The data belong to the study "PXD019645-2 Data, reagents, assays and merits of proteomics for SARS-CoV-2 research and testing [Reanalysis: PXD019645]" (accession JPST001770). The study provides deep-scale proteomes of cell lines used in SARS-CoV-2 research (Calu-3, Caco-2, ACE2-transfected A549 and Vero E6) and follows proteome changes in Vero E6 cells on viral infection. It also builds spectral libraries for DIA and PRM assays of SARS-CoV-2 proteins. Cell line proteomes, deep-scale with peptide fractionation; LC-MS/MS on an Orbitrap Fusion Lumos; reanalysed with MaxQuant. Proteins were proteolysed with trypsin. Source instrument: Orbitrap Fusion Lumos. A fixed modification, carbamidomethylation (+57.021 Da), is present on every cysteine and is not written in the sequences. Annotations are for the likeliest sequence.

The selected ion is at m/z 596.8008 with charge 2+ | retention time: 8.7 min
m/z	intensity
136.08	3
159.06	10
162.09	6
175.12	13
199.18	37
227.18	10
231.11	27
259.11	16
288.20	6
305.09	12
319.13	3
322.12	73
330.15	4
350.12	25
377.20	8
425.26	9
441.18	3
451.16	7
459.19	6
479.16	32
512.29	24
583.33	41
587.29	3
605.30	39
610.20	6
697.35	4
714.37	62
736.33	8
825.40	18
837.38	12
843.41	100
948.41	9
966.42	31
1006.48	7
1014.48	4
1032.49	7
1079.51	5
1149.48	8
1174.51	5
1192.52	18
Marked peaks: 377.20 -> y3 +TEK, 605.30 -> y5 +PM, 736.33 -> y6 +M, 837.38 -> y7 +T, 966.42 -> y8 +E, 1079.51 -> y9 +L, 227.18 -> b2 +IL, 587.29 -> y5-H2O, 948.41 -> y8-H2O, 199.18 -> a2, 330.15 -> int(TMP), 459.19 -> int(ETMP)
Proposed peptide: ILETMPMTEK
Match confidence: 50%
Other contenders: IIETMPMTEK (prob. 50%)
Precursor neutral mass: 1191.587 Da